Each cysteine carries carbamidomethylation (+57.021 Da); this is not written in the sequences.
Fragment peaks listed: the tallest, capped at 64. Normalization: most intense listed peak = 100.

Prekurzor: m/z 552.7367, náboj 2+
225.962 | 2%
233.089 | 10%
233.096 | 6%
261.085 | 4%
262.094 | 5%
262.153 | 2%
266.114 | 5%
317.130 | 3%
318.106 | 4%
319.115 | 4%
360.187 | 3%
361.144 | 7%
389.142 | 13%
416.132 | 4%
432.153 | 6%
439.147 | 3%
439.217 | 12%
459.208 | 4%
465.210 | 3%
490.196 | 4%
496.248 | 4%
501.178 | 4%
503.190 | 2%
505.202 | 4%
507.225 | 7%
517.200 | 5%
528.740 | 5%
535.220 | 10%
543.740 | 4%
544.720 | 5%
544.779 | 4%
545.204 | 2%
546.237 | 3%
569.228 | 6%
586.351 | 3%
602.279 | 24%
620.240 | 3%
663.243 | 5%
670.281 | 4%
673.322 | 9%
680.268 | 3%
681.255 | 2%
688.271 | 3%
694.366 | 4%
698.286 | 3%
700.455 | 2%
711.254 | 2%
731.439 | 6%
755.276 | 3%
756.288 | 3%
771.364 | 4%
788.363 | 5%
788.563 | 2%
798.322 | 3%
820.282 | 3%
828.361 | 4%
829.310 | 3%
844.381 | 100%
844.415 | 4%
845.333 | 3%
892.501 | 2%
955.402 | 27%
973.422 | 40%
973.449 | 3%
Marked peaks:
439.217,y3 +YEK
602.279,y4 +Y
673.322,y5 +A
844.381,y7 +GN
973.422,y8 +E
318.106,b3 +MEG
432.153,b4 +N
503.190,b5 +A
829.310,b7 +YY
955.402,y8-H2O
233.096,a2
Ranking:
  MEGNAYYEK | 0.99
Chemical formula: C48H69N11O17S; Theoretical neutral mass: 1103.4594 Da; Mass error: -0.5 ppm; Matched intensity: 52%; Backbone bonds with an ion: 7 of 8; Protein match: Quinol:cytochrome c oxidoreductase pentaheme cytochrome subunit (SAMN05444388_101281, A0A1M6RBX4); Residues: 407-415; Species: Flavobacterium johnsoniae; Observed mass: 1103.459 Da; Order not shown by the fragments: E8-K9

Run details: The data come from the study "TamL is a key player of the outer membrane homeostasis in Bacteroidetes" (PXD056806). organism=Flavobacterium johnsoniae. Protease for the digest: trypsin. Data were collected on timsTOF Pro.